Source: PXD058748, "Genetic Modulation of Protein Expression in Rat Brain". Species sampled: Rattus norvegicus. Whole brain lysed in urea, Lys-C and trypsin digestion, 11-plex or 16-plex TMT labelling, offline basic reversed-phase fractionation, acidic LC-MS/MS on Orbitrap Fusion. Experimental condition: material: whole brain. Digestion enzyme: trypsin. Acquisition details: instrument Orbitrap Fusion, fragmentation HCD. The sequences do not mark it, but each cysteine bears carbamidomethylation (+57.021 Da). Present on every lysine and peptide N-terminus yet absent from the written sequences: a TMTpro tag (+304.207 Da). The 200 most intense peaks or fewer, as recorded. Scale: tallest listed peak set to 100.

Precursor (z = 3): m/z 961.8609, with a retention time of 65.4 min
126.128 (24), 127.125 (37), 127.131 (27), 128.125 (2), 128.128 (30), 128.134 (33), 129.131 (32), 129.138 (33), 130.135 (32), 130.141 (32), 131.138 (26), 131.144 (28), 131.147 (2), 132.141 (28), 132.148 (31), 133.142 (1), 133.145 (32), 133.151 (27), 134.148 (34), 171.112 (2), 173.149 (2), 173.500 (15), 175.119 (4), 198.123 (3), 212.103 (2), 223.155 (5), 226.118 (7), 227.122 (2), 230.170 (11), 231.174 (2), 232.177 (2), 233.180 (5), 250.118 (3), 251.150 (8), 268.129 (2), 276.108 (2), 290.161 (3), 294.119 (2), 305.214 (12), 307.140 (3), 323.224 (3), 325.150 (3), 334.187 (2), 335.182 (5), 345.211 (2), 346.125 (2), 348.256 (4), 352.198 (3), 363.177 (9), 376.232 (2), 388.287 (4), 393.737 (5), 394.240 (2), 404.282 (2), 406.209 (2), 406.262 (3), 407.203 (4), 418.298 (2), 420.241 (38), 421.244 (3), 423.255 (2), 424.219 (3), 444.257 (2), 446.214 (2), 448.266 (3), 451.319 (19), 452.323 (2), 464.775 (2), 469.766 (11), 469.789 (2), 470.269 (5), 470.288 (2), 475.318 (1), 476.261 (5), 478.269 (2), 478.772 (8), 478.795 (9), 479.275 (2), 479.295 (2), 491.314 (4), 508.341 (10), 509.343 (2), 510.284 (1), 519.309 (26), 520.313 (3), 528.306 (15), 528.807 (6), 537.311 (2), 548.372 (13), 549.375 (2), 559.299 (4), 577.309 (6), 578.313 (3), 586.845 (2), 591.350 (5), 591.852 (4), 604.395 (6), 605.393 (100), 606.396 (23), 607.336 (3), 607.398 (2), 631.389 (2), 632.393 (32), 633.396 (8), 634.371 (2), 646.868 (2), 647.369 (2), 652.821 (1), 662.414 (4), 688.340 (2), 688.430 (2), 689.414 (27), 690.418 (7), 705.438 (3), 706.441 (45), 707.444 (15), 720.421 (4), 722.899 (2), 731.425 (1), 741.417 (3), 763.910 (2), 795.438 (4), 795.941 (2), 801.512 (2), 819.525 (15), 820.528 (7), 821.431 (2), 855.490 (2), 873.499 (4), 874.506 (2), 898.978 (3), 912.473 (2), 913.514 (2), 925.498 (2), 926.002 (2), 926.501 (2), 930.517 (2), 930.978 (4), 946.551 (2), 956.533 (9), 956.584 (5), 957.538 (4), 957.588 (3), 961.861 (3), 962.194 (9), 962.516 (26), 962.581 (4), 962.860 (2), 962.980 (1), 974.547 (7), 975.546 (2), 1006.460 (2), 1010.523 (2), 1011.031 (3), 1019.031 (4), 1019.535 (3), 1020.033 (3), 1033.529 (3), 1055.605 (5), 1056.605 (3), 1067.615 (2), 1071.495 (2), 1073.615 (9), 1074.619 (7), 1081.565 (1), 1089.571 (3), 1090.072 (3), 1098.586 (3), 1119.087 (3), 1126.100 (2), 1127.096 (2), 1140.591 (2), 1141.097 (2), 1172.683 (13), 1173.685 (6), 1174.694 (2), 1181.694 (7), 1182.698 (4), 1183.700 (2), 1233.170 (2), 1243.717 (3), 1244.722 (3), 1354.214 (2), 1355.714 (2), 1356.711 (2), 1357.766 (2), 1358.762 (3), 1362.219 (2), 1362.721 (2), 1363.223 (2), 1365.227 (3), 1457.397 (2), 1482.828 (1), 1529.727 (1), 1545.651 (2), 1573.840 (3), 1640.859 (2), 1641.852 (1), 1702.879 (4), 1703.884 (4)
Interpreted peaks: 451.319 is y1; 508.341 is y2; 605.393 is y3; 706.441 is y4; 819.525 is y5; 956.584 is y6; 478.795 is y6²⁺; 1181.694 is y8; 591.350 is y8²⁺; 763.910 is y11²⁺; 1640.859 is y12; 420.241 is b1; 519.309 is b2; 632.393 is b3; 689.414 is b4; 873.499 is b6; 974.547 is b7; 1073.615 is b8; 1172.683 is b9; 1243.717 is b10; 1357.766 is b11; 1573.840 is b13; 1702.879 is b14; 1089.571 is b18²⁺; 688.430 is y4-H2O; 345.211 is y4-NH3²⁺; 801.512 is y5-H2O; 469.789 is y6-H2O²⁺; 1067.615 is y7-NH3; 646.868 is y9-H2O²⁺; 855.490 is b6-H2O; 956.533 is b7-H2O; 1055.605 is b8-H2O; 491.314 is a2; 604.395 is a3; 946.551 is a7; 961.861 is precursor³⁺; 171.112 is LG internal; 198.123 is PQ-CO internal; 223.155 is HL-CO internal; 226.118 is PQ internal; 251.150 is HL internal; 334.187 is HLT-H2O internal; 346.125 is SEE internal; 352.198 is HLT internal; 363.177 is PQH internal; 476.261 is PQHL internal; 577.309 is PQHLT internal; 305.214 is tag ion; 126.128 is tag reporter; 127.125 is tag reporter; 127.131 is tag reporter; 128.125 is tag reporter; 128.128 is tag reporter; 128.134 is tag reporter; 129.131 is tag reporter; 129.138 is tag reporter; 130.135 is tag reporter; 130.141 is tag reporter; 131.138 is tag reporter; 131.144 is tag reporter; 131.147 is tag reporter; 132.141 is tag reporter; 132.148 is tag reporter; 133.142 is tag reporter; 133.145 is tag reporter; 133.151 is tag reporter; 134.148 is tag reporter; 227.122 is PQ internal M+1; 421.244 is b1 M+1; 452.323 is y1 M+1; 470.288 is y6-H2O²⁺ M+1; 479.295 is y6²⁺ M+1; 509.343 is y2 M+1; 520.313 is b2 M+1; 578.313 is PQHLT internal M+1; 591.852 is y8²⁺ M+1; 606.396 is y3 M+1; 607.398 is y3 M+2; 633.396 is b3 M+1; 647.369 is y9-H2O²⁺ M+1; 690.418 is b4 M+1; 707.444 is y4 M+1; 820.528 is y5 M+1; 874.506 is b6 M+1; 957.538 is b7-H2O M+1; 957.588 is y6 M+1; 962.194 is precursor³⁺ M+1; 975.546 is b7 M+1; 1056.605 is b8-H2O M+1; 1074.619 is b8 M+1; 1090.072 is b18²⁺ M+1; 1173.685 is b9 M+1; 1174.694 is b9 M+2; 1182.698 is y8 M+1; 1183.700 is y8 M+2; 1244.722 is b10 M+1; 1358.762 is b11 M+1; 1641.852 is y12 M+1; 1703.884 is b14 M+1
Shortlist:
* DVLGPSTVVANSEEPQHLTPGK: 99%
Elemental formula: C114[13C]14H209N29[15N]4O41
Calculated monoisotopic mass: 2882.5635 Da
Bonds covered: 18 of 21
Precursor neutral mass: 2882.561 Da
Residues the ladder does not order: P5-S6, S12-E13, P15-Q16